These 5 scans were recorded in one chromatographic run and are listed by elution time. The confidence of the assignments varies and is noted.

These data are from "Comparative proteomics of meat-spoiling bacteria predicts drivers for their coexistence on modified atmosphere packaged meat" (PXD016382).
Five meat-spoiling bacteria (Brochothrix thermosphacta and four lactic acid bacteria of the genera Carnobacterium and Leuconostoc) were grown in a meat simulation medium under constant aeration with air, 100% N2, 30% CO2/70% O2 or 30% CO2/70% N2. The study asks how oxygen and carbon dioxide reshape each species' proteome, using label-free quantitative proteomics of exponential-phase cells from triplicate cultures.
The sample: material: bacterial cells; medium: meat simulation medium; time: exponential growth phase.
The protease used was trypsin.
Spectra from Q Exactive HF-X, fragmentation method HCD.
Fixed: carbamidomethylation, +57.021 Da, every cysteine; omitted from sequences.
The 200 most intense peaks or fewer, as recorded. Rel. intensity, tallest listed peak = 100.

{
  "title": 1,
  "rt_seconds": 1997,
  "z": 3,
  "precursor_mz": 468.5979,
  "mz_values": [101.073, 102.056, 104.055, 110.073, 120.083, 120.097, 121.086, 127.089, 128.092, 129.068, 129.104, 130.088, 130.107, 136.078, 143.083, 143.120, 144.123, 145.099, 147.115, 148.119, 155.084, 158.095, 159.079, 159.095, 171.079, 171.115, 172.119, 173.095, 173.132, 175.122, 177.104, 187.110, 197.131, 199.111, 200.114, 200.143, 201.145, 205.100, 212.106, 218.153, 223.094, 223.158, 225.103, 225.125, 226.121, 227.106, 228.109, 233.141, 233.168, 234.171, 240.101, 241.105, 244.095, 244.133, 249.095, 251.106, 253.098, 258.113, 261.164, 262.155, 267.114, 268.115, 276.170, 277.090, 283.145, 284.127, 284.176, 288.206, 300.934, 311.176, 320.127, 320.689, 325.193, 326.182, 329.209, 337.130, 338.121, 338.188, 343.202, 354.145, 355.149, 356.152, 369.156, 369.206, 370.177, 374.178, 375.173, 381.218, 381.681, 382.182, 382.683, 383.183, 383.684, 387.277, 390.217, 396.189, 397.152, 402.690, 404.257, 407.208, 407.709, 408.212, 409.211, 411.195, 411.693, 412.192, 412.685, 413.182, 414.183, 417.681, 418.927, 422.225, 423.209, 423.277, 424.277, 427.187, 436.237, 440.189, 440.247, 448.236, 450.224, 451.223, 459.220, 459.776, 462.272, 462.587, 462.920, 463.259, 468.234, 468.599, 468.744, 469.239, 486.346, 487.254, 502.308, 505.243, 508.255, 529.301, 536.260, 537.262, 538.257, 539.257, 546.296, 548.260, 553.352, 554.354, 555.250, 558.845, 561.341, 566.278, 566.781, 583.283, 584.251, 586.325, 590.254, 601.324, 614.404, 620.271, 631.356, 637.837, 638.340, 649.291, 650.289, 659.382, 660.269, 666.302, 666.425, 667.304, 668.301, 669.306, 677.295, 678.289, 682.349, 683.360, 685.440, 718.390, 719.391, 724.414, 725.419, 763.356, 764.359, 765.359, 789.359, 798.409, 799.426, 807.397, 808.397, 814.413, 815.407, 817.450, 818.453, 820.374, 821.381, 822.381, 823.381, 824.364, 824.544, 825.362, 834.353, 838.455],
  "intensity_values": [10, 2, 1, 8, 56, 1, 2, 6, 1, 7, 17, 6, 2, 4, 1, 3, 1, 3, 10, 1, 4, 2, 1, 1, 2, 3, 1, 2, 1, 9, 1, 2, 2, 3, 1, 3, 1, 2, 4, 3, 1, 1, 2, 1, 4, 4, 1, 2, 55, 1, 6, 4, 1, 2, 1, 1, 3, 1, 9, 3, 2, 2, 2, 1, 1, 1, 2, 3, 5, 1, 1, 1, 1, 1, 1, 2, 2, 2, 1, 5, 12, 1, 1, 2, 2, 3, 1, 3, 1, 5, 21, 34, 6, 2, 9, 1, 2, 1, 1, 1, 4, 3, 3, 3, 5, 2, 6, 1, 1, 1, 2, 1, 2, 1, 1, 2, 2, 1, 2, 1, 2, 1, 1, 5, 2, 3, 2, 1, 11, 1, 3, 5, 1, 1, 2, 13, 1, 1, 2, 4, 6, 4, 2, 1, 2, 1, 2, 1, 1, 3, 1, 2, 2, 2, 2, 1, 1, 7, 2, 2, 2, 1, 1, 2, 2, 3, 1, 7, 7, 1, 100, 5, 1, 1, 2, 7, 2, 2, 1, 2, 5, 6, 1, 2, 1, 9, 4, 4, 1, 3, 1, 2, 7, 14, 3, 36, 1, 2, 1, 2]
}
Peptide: KDVDKVSEDVLR at M+1, high, 90%
Matched peaks:
  102.056 Imm-E
  158.095 y1-NH3
  175.122 y1
  226.121 b2-H2O
  227.106 b2-NH3
  228.109 b2-NH3 M+1
  244.133 b2
  288.206 y2
  325.193 b3-H2O
  343.202 b3
  387.277 y3
  462.587 precursor-NH3+++
  462.920 precursor-NH3+++ M+1
  463.259 precursor-NH3+++ M+2
  502.308 y4
  586.325 b5
  631.356 y5
  637.837 y11++
  638.340 y11++ M+1
  718.390 y6
  719.391 y6 M+1
  799.426 y7-H2O
  817.450 y7
  818.453 y7 M+1

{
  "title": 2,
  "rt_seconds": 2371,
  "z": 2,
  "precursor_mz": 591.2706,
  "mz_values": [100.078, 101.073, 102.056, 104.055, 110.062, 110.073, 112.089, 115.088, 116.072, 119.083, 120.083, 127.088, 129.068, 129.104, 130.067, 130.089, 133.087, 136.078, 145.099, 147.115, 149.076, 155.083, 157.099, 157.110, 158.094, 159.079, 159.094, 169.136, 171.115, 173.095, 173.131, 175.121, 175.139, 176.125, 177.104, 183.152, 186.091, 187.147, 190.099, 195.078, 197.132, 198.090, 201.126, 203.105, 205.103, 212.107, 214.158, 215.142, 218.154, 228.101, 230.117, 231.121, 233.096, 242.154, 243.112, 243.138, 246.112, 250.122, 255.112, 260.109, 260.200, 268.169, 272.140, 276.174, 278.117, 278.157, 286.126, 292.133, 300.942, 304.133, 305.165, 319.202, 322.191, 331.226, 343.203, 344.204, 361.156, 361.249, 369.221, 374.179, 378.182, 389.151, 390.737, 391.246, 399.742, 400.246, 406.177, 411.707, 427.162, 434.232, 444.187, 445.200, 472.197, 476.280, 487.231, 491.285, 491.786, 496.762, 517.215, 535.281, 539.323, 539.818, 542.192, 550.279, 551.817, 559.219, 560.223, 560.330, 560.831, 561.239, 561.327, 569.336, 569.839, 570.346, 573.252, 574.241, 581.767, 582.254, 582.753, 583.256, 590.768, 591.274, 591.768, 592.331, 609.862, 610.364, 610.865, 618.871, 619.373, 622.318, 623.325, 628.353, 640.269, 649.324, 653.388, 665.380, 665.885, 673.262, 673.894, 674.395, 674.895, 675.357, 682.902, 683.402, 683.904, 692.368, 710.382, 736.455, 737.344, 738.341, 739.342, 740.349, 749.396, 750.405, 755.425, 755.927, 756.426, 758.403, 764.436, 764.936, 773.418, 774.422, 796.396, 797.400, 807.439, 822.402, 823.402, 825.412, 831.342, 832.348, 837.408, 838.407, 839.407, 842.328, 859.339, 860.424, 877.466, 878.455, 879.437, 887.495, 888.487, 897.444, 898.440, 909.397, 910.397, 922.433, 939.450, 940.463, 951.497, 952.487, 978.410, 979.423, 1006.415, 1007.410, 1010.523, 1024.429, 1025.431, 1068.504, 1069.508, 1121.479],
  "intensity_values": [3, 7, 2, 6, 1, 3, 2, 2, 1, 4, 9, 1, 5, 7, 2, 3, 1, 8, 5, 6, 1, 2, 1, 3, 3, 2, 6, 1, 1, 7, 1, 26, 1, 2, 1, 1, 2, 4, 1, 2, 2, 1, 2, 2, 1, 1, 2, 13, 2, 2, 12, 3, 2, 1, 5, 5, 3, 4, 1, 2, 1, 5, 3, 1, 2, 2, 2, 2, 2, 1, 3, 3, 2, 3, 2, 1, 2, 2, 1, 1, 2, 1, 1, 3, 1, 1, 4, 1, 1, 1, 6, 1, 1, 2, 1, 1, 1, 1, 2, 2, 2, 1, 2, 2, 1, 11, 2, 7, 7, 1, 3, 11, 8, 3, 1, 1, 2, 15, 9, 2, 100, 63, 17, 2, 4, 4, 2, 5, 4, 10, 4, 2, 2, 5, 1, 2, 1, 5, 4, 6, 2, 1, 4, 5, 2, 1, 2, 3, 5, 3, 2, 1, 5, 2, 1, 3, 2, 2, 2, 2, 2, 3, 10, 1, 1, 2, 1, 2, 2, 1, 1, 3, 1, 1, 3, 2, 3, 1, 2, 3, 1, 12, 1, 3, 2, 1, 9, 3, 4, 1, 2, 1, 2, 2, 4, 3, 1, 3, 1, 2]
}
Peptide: RDGDDNWFR at M+1, very high, 99%
Matched peaks:
  112.089 Imm-R-NH3
  120.083 Imm-F
  157.110 y1-H2O
  158.094 y1-NH3
  159.094 Imm-W
  175.121 y1
  176.125 y1 M+1
  255.112 b2-NH3
  272.140 b2
  305.165 y2-NH3
  322.191 y2
  427.162 b4-NH3
  444.187 b4
  542.192 b5-NH3
  559.219 b5
  560.223 b5 M+1
  581.767 precursor-H2O++
  582.254 precursor-NH3++
  582.753 precursor-NH3++ M+1
  583.256 precursor-NH3++ M+2
  590.768 precursor++
  591.274 precursor++ M+1
  622.318 y4
  623.325 y4 M+1
  673.262 b6
  737.344 y5
  738.341 y5 M+1
  739.342 y5 M+2
  740.349 y5 M+3
  859.339 b7
  909.397 y7
  910.397 y7 M+1
  1006.415 b8
  1007.410 b8 M+1
  1024.429 y8
  1025.431 y8 M+1

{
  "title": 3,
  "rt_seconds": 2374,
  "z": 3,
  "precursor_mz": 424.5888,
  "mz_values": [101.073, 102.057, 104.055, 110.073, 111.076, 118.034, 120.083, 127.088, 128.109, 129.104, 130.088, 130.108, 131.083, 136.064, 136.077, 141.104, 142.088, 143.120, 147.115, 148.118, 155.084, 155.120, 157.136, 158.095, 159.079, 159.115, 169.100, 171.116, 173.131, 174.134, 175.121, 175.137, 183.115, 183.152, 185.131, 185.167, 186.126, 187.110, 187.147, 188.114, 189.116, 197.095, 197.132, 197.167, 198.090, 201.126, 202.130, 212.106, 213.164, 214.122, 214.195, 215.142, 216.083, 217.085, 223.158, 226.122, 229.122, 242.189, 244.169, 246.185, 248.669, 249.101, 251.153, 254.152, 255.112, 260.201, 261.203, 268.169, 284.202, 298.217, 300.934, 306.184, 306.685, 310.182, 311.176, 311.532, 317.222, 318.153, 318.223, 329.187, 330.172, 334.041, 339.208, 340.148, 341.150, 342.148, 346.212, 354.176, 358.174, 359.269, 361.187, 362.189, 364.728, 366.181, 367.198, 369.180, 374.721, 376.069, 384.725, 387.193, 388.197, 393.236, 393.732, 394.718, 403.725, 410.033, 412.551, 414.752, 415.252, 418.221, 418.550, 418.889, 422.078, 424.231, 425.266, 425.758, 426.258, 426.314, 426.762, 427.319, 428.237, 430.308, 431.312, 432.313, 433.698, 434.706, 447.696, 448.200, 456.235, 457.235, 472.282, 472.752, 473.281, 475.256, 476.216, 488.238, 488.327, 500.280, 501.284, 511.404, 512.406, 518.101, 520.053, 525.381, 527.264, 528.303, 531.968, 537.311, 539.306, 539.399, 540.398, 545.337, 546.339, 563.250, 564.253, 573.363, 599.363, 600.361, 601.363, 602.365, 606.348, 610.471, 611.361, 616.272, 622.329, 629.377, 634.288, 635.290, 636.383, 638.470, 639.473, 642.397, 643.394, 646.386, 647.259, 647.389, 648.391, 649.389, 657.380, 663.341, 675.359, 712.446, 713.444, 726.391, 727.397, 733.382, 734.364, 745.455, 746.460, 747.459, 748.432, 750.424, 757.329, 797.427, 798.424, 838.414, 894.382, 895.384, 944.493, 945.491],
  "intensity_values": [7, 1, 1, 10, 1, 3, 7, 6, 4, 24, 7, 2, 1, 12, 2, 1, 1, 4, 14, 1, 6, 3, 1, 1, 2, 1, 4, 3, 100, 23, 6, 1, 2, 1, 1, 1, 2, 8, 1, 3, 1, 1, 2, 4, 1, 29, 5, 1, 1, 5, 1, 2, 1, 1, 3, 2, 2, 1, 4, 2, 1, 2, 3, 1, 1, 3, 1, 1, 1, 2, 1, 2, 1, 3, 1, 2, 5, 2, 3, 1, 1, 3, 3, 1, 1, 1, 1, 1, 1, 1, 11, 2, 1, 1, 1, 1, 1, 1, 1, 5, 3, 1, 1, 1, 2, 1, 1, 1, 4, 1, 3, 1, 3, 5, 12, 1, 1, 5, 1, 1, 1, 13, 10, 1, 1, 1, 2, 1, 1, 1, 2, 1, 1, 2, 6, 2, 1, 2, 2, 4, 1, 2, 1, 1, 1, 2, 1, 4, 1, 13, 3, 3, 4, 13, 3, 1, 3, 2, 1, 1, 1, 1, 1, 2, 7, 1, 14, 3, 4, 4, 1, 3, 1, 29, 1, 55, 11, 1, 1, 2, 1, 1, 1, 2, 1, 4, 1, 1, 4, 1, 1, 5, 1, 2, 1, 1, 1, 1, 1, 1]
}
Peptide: KILAIVASN[Deamidated]GER, high, 90%
Matched peaks:
  102.057 Imm-E
  158.095 y1-NH3
  175.121 y1
  214.195 a2
  242.189 b2
  358.174 y7-H2O++
  361.187 y3
  362.189 y3 M+1
  426.314 b4
  427.319 b4 M+1
  476.216 y4
  511.404 a5
  512.406 a5 M+1
  539.399 b5
  540.398 b5 M+1
  563.250 y5
  564.253 y5 M+1
  610.471 a6
  616.272 y6-H2O
  634.288 y6
  635.290 y6 M+1
  636.383 precursor++
  638.470 b6
  639.473 b6 M+1

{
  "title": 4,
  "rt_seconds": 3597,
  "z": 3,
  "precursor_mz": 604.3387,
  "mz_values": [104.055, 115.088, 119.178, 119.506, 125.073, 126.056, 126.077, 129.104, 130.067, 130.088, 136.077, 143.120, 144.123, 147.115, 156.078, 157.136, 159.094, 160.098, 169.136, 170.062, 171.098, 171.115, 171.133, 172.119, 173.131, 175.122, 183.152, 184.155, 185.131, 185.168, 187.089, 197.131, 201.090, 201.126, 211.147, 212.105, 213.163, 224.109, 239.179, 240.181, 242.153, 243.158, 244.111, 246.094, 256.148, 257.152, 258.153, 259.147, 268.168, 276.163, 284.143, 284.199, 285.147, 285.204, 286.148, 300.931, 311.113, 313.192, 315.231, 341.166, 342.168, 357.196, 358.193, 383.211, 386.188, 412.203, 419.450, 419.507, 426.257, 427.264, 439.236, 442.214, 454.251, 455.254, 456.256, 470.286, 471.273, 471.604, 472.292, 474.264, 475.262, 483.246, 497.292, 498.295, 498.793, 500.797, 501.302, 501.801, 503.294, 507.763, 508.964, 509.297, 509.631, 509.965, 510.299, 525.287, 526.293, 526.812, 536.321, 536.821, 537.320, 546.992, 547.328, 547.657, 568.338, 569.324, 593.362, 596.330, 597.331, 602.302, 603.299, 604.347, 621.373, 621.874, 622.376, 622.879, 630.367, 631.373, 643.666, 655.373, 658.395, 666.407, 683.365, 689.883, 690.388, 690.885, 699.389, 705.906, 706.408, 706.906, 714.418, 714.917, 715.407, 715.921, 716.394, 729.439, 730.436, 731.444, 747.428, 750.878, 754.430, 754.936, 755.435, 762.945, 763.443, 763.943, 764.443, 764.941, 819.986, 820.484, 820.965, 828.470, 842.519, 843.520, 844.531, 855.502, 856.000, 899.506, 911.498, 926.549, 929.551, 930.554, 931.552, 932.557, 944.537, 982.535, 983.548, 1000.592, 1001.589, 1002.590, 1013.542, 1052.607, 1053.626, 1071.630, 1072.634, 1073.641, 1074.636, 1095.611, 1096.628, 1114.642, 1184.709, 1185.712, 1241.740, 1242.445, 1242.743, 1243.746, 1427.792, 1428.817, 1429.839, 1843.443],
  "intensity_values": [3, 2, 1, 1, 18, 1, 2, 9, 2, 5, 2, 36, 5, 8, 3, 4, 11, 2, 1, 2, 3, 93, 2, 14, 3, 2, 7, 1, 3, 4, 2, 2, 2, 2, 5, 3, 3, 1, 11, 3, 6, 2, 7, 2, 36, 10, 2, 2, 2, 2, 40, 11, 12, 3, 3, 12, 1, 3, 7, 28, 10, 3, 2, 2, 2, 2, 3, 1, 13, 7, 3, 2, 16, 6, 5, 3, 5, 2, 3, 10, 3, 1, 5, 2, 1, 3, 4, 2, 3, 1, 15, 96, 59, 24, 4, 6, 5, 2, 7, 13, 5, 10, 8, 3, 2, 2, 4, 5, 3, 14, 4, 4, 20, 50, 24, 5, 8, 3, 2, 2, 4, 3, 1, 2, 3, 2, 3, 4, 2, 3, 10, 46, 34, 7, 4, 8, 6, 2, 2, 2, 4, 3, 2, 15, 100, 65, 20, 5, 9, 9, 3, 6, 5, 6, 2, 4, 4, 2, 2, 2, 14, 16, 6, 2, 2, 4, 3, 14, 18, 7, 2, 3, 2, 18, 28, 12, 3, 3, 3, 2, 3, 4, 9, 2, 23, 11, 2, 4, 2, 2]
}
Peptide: KMPIPVMNALIYYTR at M+1, low, 60%
Matched peaks:
  104.055 Imm-M
  136.077 Imm-Y
  175.122 y1
  259.147 y2-NH3
  357.196 b3
  358.193 y5++
  439.236 y3
  470.286 b4
  596.330 b11-NH3++
  602.302 y4
  666.407 b6
  828.470 y6
  899.506 y7
  911.498 b8
  982.535 b9
  1013.542 y8
  1095.611 b10

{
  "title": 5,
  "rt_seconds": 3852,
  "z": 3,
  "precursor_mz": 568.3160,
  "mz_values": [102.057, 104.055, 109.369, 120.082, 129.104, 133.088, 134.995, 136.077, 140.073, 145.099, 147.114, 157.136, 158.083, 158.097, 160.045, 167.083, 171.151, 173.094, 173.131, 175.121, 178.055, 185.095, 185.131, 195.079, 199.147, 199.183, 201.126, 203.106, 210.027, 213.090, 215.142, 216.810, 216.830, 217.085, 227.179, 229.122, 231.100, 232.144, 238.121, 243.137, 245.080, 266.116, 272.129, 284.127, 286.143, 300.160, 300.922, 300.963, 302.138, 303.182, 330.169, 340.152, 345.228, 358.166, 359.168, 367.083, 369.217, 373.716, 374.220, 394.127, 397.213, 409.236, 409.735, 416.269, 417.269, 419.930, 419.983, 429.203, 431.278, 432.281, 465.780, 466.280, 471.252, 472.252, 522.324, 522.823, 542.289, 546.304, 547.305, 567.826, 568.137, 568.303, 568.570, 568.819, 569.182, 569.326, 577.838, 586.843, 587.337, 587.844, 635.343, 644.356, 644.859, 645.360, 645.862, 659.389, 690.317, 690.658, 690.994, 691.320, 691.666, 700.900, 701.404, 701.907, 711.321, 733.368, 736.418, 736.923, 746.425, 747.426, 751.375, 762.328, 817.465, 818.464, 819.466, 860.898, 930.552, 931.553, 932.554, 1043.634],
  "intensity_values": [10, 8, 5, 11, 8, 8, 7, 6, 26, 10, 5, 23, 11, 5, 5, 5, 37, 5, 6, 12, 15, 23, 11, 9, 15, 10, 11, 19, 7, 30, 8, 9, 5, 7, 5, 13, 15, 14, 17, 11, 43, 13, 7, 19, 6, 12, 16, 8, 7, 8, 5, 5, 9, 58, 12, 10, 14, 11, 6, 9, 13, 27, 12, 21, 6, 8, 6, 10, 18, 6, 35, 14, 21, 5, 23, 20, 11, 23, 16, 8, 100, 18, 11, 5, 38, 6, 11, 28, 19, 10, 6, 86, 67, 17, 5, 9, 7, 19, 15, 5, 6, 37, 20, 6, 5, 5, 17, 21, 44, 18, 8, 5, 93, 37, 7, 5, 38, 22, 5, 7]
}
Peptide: ETALDELIASLDKAGR at M+1, very high, 99%
Matched peaks:
  102.057 a1
  145.099 int. TA-CO
  157.136 int. AL-CO
  173.094 int. TA
  173.131 int. SL-CO
  175.121 y1
  185.131 int. AL
  199.183 int. LI-CO
  201.126 int. SL
  203.106 a2
  213.090 b2-H2O
  215.142 int. EL-CO
  217.085 int. DE-CO
  227.179 int. LI
  229.122 int. LD
  231.100 b2
  232.144 y2
  243.137 int. EL
  245.080 int. DE
  284.127 b3-H2O
  300.160 int. ALD
  302.138 b3
  303.182 y3
  340.152 int. LDE-H2O
  358.166 int. LDE
  359.168 int. LDE M+1
  373.716 y7++
  374.220 y7++ M+1
  397.213 b4-H2O
  409.236 y8++
  409.735 y8++ M+1
  429.203 int. ALDE
  431.278 y4
  432.281 y4 M+1
  465.780 y9++
  466.280 y9++ M+1
  471.252 int. LDEL
  472.252 int. LDEL M+1
  522.324 y10++
  522.823 y10++ M+1
  546.304 y5
  547.305 y5 M+1
  577.838 y11-H2O++
  586.843 y11++
  644.356 y12++
  644.859 y12++ M+1
  645.360 y12++ M+2
  645.862 y12++ M+3
  659.389 y6
  700.900 y13++
  701.404 y13++ M+1
  701.907 y13++ M+2
  736.418 y14++
  736.923 y14++ M+1
  746.425 y7
  747.426 y7 M+1
  817.465 y8
  818.464 y8 M+1
  819.466 y8 M+2
  930.552 y9
  931.553 y9 M+1
  932.554 y9 M+2
  1043.634 y10